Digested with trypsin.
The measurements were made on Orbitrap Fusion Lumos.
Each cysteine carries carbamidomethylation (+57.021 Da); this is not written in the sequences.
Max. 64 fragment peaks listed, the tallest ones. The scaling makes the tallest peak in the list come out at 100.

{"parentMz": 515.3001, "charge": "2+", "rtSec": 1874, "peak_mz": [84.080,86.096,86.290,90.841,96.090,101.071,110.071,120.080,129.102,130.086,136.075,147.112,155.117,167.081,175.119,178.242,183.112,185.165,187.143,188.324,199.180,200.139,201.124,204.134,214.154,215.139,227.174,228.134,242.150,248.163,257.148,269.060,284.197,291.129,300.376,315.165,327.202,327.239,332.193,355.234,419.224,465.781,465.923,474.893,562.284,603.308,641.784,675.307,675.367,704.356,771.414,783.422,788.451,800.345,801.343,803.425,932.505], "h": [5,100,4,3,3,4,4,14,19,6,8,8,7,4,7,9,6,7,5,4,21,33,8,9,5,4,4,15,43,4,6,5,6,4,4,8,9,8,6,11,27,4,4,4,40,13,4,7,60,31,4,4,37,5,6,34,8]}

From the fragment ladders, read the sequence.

Precursor at m/z 515.3001 and 2+, hence neutral mass 1028.586 Da.

y series, reading in from the C-terminus, initial value water plus a proton (19.018):
y1 147.112: +128.094 = K
y2 204.134: +57.022 = G
y3 332.193: +128.059 = Q
y4 419.224: +87.031 = S
y5 562.284: +143.060 = E(+14.02)
y6 675.367: +113.083 = L/I
y7 788.451: +113.084 = L/I
From the last y ion to the whole peptide (MH+): 241.14 = perhaps L/I + Q (order unknown)

The b-ion series, read from the N-terminus, with a start of 1.007 (one proton):
b(n) 242.150: +241.143 = perhaps L/I + Q (order unknown)
b(n) 355.234: +113.084 = L/I

Putting the steps together: {241.143}LLE[+14.0157]SQGK. This is not a full sequence. L = Leu or Ile.

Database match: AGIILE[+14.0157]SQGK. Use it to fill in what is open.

AGI accounts for the 241.143 gap (calc. 241.143).
The whole peptide comes to 1028.587 Da, against 1028.586 measured.

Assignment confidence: strong, 90%
Assignments: 147.112 (y1), 204.134 (y2), 332.193 (y3), 419.224 (y4), 562.284 (y5), 675.367 (y6), 788.451 (y7), 242.150 (b3), 355.234 (b4), 129.102 (y1-H2O), 130.086 (y1-NH3), 315.165 (y3-NH3), 101.071 (a2), 214.154 (a3), 327.239 (a4), 199.180 (int. II-CO), 227.174 (int. II), 257.148 (int. LE[+14.0157]), 284.197 (int. GII), 84.080 (K-NH3 immonium), 86.096 (L/I immonium)